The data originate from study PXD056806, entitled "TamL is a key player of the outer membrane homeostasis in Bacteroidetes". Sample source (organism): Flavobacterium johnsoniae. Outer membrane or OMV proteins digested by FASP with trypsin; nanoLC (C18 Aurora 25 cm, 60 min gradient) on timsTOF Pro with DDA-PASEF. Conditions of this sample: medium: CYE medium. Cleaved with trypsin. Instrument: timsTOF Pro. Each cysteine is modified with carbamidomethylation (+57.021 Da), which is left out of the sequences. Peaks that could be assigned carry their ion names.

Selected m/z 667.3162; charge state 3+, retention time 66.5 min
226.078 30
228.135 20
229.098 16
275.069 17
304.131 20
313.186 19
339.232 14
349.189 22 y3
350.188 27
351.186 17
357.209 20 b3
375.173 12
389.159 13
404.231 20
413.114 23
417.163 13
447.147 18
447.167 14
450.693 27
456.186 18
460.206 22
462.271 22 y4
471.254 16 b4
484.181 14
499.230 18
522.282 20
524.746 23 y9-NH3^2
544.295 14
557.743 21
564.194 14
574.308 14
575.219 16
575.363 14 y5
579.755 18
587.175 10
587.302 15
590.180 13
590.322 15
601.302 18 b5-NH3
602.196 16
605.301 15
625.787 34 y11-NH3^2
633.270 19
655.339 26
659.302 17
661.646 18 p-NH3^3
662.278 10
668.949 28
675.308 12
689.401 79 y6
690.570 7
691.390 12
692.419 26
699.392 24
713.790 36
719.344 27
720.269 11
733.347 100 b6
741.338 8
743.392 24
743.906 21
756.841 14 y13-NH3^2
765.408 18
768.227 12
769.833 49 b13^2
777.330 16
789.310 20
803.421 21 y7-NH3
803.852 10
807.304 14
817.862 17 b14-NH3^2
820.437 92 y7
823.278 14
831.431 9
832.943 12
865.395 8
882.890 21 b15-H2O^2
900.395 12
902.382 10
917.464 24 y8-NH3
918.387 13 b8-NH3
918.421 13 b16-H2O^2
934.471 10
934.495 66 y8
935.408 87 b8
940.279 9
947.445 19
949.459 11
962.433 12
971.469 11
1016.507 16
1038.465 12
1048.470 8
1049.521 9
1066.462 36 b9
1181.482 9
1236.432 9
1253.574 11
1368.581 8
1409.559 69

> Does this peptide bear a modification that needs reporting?
None to report.

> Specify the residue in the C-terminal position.
That is lysine (K).

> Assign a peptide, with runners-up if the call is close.
KVENFDSDMNMNIIMAK - 0.99

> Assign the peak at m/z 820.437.
The annotation at m/z 820.437 is y7, which stands for the last 7 residues (MNIIMAK), charge 1+.